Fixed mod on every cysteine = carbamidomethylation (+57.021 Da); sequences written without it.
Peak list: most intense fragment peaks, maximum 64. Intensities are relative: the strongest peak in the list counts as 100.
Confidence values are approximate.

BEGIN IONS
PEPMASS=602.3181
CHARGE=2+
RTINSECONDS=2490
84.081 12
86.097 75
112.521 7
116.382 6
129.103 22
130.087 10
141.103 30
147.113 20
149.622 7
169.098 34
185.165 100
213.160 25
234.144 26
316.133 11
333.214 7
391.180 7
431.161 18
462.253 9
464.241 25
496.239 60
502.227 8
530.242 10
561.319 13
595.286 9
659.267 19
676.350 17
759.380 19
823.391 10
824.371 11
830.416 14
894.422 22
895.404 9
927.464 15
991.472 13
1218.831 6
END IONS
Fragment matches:
y1 +K: 147.113
y2 +S: 234.144
y3 +V: 333.214
y4 +E: 462.253
y5 +V: 561.319
y6 +D: 676.350
y7 +M(ox): 823.391
y8 +A: 894.422
y9 +P: 991.472
y9++: 496.239
b2 +IV: 213.160
y1-H2O: 129.103
y1-NH3: 130.087
y9-CH4SO++: 464.241
a2: 185.165
PA-CO internal: 141.103
PA internal: 169.098
PAM(ox) internal: 316.133
PAM(ox)D internal: 431.161
PAM(ox)DVE internal: 659.267
imm(K-NH3): 84.081
imm(L/I): 86.097
Call: IVPAM(ox)DVEVSK
Est. probability: 99%
Chemical formula: C52H90N12O18S
Theoretical neutral mass: 1202.6217 Da
Mass error: -0.0 ppm
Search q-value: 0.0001
Source protein: Dihydrolipoyl dehydrogenase (SP_1161, A0A0H2UQ86)
Location: 313-323

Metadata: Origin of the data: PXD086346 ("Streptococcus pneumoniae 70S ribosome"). In terms of species, the sample is from Streptococcus pneumoniae TIGR4. Recorded for this sample: strain: TIGR4; material: purified 70S ribosome; extract: in-gel trypsin digest, three gel slices. Proteolytic enzyme: trypsin. Data acquired on Q Exactive HF.